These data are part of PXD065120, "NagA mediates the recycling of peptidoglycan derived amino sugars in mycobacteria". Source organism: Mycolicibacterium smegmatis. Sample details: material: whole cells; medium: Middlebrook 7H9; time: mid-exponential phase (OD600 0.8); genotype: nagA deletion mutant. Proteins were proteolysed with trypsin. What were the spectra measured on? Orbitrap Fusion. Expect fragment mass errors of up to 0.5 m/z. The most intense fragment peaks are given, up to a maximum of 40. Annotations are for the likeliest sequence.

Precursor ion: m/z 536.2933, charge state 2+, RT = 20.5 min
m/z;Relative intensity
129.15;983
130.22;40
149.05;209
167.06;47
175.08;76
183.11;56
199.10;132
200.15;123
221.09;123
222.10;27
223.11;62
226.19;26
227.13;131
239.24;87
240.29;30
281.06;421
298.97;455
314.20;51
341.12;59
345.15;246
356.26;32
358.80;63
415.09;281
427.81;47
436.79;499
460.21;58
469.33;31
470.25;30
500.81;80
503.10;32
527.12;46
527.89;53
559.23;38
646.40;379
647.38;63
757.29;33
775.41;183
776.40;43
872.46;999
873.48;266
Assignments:
- 175.08: y1 +R
- 345.15: y3 +AV
- 460.21: y4 +D
- 559.23: y5 +V
- 646.40: y6 +S
- 775.41: y7 +E
- 872.46: y8 +P
- 436.79: y8^2+
- 500.81: y9^2+ +K
- 200.15: b2 +AK
- 183.11: b2-17
- 647.38: y6 M+1
- 776.40: y7 M+1
- 873.48: y8 M+1
Proposed sequence: AKPESVDAVR (prob. 99%)
PTMs: none
Elemental formula: C45H78N14O16
Error: +0.0 ppm
Explained intensity: 47%
Bonds covered: 8 of 9
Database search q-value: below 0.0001
Observed mass: 1070.572 Da
Residues the ladder does not order: A8-V9